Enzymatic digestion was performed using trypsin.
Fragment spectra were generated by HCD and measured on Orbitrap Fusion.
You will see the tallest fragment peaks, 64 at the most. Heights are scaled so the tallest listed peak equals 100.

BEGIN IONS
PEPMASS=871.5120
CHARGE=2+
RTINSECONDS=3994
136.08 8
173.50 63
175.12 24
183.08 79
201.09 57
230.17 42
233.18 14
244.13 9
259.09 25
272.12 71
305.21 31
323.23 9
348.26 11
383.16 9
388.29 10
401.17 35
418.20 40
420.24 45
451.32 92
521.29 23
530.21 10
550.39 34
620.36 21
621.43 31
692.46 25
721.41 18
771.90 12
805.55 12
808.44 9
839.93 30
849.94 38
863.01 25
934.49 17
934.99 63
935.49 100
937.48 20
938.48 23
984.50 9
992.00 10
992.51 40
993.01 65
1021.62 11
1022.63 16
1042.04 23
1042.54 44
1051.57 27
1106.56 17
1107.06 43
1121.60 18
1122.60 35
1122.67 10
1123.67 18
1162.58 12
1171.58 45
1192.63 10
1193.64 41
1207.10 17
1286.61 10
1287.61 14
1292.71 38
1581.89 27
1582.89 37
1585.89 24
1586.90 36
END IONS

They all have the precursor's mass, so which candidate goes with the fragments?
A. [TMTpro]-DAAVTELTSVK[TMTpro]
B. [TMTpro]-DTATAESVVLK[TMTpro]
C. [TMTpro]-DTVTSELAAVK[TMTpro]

Answer: C, [TMTpro]-DTVTSELAAVK[TMTpro]. Ion types: b and y; matched: 4 for A, 3 for B and 15 for C.

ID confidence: secure, 99%
Interpreted peaks: 451.32 [y1] | 550.39 [y2] | 621.43 [y3] | 692.46 [y4] | 805.55 [y5] | 1021.62 [y7] | 1122.67 [y8] | 420.24 [b1] | 521.29 [b2] | 620.36 [b3] | 721.41 [b4] | 808.44 [b5] | 937.48 [b6] | 1121.60 [b8] | 1192.63 [b9] | 863.01 [precursor-NH3++] | 305.21 [cleaved tag] | 938.48 [b6 13C]